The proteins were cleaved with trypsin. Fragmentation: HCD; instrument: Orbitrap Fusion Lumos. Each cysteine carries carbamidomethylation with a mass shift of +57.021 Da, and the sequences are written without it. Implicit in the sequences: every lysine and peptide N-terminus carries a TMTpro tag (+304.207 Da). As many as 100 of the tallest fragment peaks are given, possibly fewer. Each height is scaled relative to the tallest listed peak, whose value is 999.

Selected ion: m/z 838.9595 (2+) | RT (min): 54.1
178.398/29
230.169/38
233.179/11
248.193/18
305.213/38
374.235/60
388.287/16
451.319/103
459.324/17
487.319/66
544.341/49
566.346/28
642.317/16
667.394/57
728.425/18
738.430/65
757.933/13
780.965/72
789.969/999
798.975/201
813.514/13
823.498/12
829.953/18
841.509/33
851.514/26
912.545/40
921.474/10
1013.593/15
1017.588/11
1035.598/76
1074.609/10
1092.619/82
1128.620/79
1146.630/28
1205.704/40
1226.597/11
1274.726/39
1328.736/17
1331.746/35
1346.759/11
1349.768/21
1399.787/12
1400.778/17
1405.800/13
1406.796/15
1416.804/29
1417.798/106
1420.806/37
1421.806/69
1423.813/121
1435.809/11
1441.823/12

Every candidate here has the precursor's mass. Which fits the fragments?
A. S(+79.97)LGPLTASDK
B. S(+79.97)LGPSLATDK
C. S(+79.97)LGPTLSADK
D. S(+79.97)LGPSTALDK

Candidate B. Matching the b and y ions to the spectrum gives 7 for A, 10 for B, 7 for C and 8 for D.

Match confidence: 99%
Marked peaks:
mz,ion
451.319,y1
566.346,y2
667.394,y3
738.430,y4
851.514,y5
1035.598,y7
1092.619,y8
1205.704,y9
642.317,b3
1226.597,b9
1017.588,y7-H2O
1074.609,y8-H2O
487.319,b2-H3PO4
544.341,b3-H3PO4
728.425,b5-H3PO4
841.509,b6-H3PO4
921.474,b6-H2O
912.545,b7-H3PO4
1013.593,b8-H3PO4
1128.620,b9-H3PO4
789.969,p-H3PO4(2+)
829.953,p-H2O(2+)
305.213,whole tag